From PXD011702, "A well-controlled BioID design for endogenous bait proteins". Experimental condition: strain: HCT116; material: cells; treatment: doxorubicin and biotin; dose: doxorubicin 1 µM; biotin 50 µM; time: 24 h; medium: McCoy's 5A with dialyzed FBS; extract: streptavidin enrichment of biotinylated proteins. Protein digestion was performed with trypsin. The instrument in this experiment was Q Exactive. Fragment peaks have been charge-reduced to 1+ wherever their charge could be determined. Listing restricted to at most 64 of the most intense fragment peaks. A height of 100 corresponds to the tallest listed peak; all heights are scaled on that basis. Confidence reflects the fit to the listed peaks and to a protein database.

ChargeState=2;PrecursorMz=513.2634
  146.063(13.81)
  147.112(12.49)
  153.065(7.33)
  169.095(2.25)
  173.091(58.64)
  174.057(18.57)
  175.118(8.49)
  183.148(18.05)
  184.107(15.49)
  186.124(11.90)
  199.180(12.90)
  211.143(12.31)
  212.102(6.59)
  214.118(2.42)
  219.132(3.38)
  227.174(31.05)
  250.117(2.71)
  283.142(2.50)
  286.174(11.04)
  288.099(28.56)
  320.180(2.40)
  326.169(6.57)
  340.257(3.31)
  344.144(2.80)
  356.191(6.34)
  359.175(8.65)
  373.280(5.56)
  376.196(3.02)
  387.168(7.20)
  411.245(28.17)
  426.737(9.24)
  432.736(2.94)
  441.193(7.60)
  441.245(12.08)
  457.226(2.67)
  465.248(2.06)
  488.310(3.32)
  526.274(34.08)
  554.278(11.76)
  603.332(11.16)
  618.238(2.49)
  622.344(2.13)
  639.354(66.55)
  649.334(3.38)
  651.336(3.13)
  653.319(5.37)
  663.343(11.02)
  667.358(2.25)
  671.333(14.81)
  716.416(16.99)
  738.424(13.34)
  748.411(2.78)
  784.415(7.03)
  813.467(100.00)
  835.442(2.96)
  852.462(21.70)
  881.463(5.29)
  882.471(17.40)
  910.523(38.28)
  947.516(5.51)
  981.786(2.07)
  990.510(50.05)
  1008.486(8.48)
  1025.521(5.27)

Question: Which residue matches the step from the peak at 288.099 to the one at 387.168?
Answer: With a residue mass of 99.068, valine (V) matches the gap of 99.069.

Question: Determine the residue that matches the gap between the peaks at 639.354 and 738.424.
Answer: The distance between the peaks is 99.070, which fits the residue mass of valine (V), 99.068.

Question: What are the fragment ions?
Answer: 639.354 y5; 526.274 y4; 288.099 b2; 411.245 y3; 852.462 y7; 174.057 b1; 146.063 a1; 738.424 y6; 426.737 y7++; 359.175 a3; 175.118 y1; 387.168 b3; 1025.521 precursor; 835.442 y7-NH3; 320.180 y5++

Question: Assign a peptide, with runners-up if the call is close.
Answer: (ac)-MNVIDHVR
Estimated probability: 99%
Other candidates: none close

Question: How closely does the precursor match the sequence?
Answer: Theoretical m/z 513.2635; mass error -0.1 ppm.